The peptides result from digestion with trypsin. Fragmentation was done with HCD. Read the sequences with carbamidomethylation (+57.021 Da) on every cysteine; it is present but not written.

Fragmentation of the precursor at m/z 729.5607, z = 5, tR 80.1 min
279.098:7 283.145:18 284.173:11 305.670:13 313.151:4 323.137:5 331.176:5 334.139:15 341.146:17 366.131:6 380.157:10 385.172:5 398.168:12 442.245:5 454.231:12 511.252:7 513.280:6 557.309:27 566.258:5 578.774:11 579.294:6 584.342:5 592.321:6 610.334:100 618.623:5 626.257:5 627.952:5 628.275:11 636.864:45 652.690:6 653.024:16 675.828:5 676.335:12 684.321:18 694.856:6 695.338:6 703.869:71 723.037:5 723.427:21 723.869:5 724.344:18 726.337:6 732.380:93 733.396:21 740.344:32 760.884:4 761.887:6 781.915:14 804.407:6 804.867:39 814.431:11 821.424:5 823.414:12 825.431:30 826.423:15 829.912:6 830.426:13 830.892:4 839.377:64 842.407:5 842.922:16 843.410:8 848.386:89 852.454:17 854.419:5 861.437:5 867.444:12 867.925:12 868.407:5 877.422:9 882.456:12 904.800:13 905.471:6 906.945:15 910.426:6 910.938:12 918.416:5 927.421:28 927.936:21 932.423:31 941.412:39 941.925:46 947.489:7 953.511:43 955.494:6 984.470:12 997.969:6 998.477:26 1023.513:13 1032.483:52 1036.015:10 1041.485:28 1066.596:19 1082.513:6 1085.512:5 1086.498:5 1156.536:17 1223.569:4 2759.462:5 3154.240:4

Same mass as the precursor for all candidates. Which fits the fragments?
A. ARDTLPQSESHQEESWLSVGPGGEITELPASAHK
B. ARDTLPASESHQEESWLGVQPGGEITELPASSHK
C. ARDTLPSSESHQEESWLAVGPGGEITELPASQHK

Option A. Match counts for b and y ions: 22 for A, 4 for B and 5 for C.

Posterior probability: 0.99
What each peak is:
mz,ion
284.173,y2
305.670,y6 2+
313.151,internal-PQS
341.146,internal-PGGE
442.245,y4
454.231,internal-PGGEI
513.280,y5
557.309,b5
592.321,y6-H2O
610.334,y6
627.952,b16 3+
675.828,b12 2+
694.856,y14-H2O 2+
703.869,y14 2+
723.427,y7
723.869,y15-NH3 2+
732.380,y15 2+
740.344,b13 2+
781.915,y16 2+
804.867,b14 2+
825.431,y17 2+
839.377,b15-H2O 2+
848.386,b15 2+
852.454,y8
932.423,b16-H2O 2+
953.511,y9
997.969,b17 2+
1032.483,b18-H2O 2+
1041.485,b18 2+
1066.596,y10
1082.513,b19-NH3 2+
1085.512,b10